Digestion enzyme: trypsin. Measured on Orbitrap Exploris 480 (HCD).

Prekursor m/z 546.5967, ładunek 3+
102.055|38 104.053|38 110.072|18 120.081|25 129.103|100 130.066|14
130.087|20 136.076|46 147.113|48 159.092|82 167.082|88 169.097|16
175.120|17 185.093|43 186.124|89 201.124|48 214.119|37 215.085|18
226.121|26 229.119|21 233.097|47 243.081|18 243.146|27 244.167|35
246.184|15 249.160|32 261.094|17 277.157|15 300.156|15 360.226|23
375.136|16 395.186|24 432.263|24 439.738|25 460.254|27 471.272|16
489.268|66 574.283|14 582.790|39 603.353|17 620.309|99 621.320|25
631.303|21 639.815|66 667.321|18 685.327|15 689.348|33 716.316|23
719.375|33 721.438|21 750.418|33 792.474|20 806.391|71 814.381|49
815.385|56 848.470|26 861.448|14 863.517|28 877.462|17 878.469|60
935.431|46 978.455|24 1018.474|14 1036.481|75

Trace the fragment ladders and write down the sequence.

The neutral mass calculated from the precursor m/z 546.5967 and charge 3+ is 1636.768 Da.

y series, reading in from the C-terminus, initial value water plus a proton (19.018):
y1 147.113: +128.095 = K
y2 246.184: +99.071 = V
y3 360.226: +114.042 = N
y4 489.268: +129.042 = E
y5 620.309: +131.041 = M
y6 806.391: +186.082 = W
y7 935.431: +129.040 = E
y8 1036.481: +101.050 = T
MH+ minus the last y ion: 601.29 = residues left unassigned

We read the b series from the N-terminus, starting from a proton (1.007):
b2 261.094: +260.087 = a gap that could be E + M
b ion 1018.474: +757.380 = residues left unassigned

b 261.094 plus y 1036.481 differs from the neutral mass plus two protons by 341.21 = residues left unassigned

Reading, N- to C-terminus: [260.087][341.21]TEWMENVK (unresolved stretches are given as masses).

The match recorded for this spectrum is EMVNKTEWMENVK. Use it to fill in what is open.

The gap of 260.087 is EM, calculated 260.083.
The gap of 341.21 is VNK, calculated 341.206.
Calculated mass 1636.759 Da; observed 1636.768 Da.

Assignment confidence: near certain, 99%
Interpreted peaks:
a1+	102.055
Imm-M	104.053
y1-H2O+	129.103
y1-NH3+	130.087
y1+	147.113
Imm-W	159.092
int(VN-CO)	186.124
int(VN)	214.119
a2+	233.097
b2-H2O+	243.081
int(NK)	243.146
y2+	246.184
b2+	261.094
y3+	360.226
int(MEN)	375.136
y6-NH3++	395.186
y4+	489.268
y9-NH3++	574.283
y9++	582.790
y5+	620.309
y10-NH3++	631.303
y10++	639.815
y11++	689.348
y6+	806.391
b7-H2O+	814.381
y7+	935.431
b8+	1018.474
y8+	1036.481
Probably mixed in: DIAAHLGGLPK/2 at m/z 546.32, with b2+ 229.119, y2+ 244.167, b3+ 300.156, y7+ 721.438, y8+ 792.474, b9+ 848.470, y9+ 863.517